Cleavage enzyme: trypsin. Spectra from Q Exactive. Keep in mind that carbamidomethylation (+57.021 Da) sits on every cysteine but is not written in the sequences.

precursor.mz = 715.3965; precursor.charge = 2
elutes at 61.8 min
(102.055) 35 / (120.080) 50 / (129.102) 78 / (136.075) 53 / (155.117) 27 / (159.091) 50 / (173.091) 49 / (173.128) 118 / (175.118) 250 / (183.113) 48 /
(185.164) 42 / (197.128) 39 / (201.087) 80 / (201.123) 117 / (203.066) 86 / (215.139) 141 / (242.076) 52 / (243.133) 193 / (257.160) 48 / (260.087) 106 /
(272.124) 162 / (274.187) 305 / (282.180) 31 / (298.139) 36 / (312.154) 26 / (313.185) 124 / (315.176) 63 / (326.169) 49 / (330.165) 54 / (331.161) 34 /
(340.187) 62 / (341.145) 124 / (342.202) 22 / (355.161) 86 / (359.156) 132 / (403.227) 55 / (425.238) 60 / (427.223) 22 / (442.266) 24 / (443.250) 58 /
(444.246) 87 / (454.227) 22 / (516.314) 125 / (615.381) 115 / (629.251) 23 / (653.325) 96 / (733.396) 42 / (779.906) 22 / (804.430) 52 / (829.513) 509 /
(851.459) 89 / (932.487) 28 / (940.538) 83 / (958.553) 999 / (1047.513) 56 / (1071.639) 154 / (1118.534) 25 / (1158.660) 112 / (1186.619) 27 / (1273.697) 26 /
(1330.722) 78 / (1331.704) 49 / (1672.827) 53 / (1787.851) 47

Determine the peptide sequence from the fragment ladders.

In neutral form, the 2+ precursor at m/z 715.3965 has a mass of 1428.778 Da.

y ladder from the C-terminus, baseline water + proton = 19.018:
y1 175.118: +156.100 = R
y2 274.187: +99.069 = V
y3 403.227: +129.040 = E
y4 516.314: +113.087 = L/I
y5 615.381: +99.067 = V
y7 829.513: +214.132 = maybe L/I + T; order not shown
y8 958.553: +129.040 = E
y9 1071.639: +113.086 = L/I
y11 1273.697: +202.058 = maybe A + M, or D + S; order not shown
y12 1330.722: +57.025 = G
Mass difference, last y ion to MH+: 99.06 = V

b-ion ladder, read starting at the N-terminus, from a single proton (1.007):
b 272.124: +271.117 = maybe D + R; order not shown
b 359.156: +87.032 = S

Across the two ladders, b 272.124 to the complement of y 1273.697: 115.03 = D

These singly charged ions give only part of the sequence: VGDSLE{214.132}VLEVR. Each L may be isoleucine.

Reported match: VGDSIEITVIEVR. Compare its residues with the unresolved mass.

214.132 Da is IT, whose residues add up to 214.132.
The whole peptide comes to 1428.782 Da, against 1428.778 measured.

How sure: near certain
Ions assigned:
- imm E, 102.06
- a2, 129.10
- internal-SI-28, 173.13
- y1, 175.12
- internal-SI-18, 183.11
- internal-IT-18, 197.13
- internal-SI, 201.12
- internal-DS, 203.07
- internal-IT, 215.14
- internal-GDS-18, 242.08
- internal-IE, 243.13
- y2-17, 257.16
- internal-GDS, 260.09
- b3, 272.12
- y2, 274.19
- internal-SIE-18, 312.15
- internal-SIE, 330.17
- a4, 331.16
- b4-18, 341.15
- internal-VIE, 342.20
- b4, 359.16
- y3, 403.23
- internal-SIEI, 443.25
- b5-18, 454.23
- y4, 516.31
- y5, 615.38
- y7, 829.51
- y8-18, 940.54
- y8, 958.55
- y9, 1071.64
- y11, 1273.70
- y12, 1330.72